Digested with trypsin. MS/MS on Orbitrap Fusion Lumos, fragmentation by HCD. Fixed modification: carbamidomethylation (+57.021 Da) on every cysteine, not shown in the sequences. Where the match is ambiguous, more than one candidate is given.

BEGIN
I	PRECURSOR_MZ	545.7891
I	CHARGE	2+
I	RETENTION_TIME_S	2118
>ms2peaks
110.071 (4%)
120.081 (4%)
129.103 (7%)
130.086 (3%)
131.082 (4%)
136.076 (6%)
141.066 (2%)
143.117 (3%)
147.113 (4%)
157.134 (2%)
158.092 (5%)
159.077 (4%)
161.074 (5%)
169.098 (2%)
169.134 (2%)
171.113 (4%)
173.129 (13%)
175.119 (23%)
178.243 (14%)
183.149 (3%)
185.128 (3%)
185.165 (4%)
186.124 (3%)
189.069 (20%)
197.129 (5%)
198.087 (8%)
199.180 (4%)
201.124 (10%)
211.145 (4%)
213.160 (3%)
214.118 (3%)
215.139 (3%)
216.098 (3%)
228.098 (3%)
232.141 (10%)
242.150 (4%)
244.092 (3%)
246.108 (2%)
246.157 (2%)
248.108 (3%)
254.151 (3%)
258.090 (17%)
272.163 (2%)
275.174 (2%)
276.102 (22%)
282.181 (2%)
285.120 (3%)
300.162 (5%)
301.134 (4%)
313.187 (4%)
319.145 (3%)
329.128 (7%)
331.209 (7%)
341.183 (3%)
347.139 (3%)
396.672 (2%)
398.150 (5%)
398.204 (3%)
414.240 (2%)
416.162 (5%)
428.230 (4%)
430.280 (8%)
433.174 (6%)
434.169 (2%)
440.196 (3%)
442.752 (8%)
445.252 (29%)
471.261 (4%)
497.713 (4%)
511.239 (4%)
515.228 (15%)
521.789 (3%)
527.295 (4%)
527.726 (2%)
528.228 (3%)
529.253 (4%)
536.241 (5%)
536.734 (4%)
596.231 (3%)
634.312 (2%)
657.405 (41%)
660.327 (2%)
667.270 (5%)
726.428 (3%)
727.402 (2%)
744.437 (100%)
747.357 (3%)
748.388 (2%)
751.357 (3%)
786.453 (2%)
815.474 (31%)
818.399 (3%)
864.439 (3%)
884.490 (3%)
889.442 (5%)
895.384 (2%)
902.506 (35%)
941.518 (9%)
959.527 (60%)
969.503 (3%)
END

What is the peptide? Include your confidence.
#1 MGSASIVNVGR 99%

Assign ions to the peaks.
744.44 = y7, 959.53 = y10, 657.41 = y6, 902.51 = y9, 815.47 = y8, 445.25 = y4, 175.12 = y1, 276.10 = b3, 189.07 = b2, 258.09 = b3-H2O, 173.13 = SI-CO internal, 201.12 = SI internal, 232.14 = y2, 941.52 = y10-H2O, 198.09 = GSA-H2O internal, 442.75 = y9-H2O^2, 329.13 = b4-H2O, 331.21 = y3, 161.07 = a2, 416.16 = b5-H2O, 158.09 = y1-NH3, 131.08 = SA-CO internal, 159.08 = SA internal, 185.17 = IV-CO internal, 527.30 = y5-NH3, 471.26 = y10-H2O^2, 313.19 = VNV internal, 428.23 = y4-NH3, 347.14 = b4, 319.15 = a4, 213.16 = IV internal, 228.10 = SAS-H2O internal, 726.43 = y7-H2O, 216.10 = GSA internal, 186.12 = VN-CO internal, 884.49 = y9-H2O, 214.12 = VN internal, 254.15 = ASI-H2O internal, 248.11 = a3, 272.16 = ASI internal, 246.11 = SAS internal, 141.07 = SA-H2O internal, 434.17 = b5

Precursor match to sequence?
That is an error of +3.3 ppm, since the calculated m/z is 545.7873.